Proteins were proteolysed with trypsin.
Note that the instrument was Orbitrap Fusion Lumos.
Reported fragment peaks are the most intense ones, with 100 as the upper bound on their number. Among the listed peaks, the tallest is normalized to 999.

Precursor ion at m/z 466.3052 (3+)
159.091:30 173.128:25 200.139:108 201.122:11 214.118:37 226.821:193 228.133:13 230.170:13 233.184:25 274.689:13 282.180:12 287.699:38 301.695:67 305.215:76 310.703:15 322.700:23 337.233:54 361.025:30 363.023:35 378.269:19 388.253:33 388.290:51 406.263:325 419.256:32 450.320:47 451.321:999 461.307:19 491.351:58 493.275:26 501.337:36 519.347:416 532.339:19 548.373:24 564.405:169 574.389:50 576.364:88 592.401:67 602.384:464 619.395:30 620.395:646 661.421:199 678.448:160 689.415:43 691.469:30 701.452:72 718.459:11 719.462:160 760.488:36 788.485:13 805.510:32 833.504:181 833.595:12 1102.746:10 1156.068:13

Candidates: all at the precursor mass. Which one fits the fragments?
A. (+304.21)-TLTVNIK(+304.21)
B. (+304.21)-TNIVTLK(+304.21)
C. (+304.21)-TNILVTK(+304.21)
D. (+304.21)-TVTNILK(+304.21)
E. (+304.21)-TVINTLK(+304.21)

A

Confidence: 99%
Fragment matches: 451.321 (y1 +K(+304.21)), 564.405 (y2 +I), 678.448 (y3 +N), 406.263 (b1 +(+304.21)-T), 519.347 (b2 +L), 620.395 (b3 +T), 719.462 (b4 +V), 833.504 (b5 +N), 661.421 (y3-NH3), 760.488 (y4-NH3), 501.337 (b2-H2O), 602.384 (b3-H2O), 701.452 (b4-H2O), 378.269 (a1), 491.351 (a2), 592.401 (a3), 691.469 (a4), 805.510 (a5), 173.128 (internal TV-CO), 200.139 (internal NI-CO), 201.122 (internal TV), 214.118 (internal VN), 228.133 (internal NI), 305.215 (whole tag)